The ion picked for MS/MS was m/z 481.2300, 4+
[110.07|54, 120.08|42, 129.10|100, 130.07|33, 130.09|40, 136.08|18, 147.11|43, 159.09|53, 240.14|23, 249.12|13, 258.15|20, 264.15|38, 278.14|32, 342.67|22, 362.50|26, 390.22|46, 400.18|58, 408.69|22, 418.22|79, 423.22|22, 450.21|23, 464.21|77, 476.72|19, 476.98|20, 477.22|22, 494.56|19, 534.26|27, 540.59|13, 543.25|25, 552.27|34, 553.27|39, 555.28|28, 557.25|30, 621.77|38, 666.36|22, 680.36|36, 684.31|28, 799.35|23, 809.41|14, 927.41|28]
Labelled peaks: 147.11 -> y1, 423.22 -> y3, 552.27 -> y4, 680.36 -> y5, 809.41 -> y6, 418.22 -> b4, 555.28 -> b5, 278.14 -> b5^2, 342.67 -> b6^2, 799.35 -> b7, 400.18 -> b7^2, 927.41 -> b8, 464.21 -> b8^2, 557.25 -> b9^2, 621.77 -> b10^2, 129.10 -> y1-H2O, 130.09 -> y1-NH3, 258.15 -> y2-H2O, 534.26 -> y4-H2O, 553.27 -> y8-H2O^2, 390.22 -> a4, 476.72 -> parent-H2O^4, 476.98 -> parent-NH3^4, 110.07 -> H immonium, 120.08 -> F immonium, 159.09 -> W immonium, 477.22 -> parent-NH3^4 isotope
Putative peptide: RGGFHEDQWEKEFEK [very likely, 90%]
Mods: none
Formula: C86H120N24O27
Theoretical neutral mass: 1920.8755 Da
Bond coverage: 10 of 14
Protein: Tetratricopeptide repeat protein 4 (TTC4, O95801)
Protein positions: 27-41
Taxon: Homo sapiens
Measured neutral mass: 1920.891 Da
Order taken from the database: R1-F4, F13-E14

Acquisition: The sample is from Homo sapiens. Note that fragmentation was by HCD.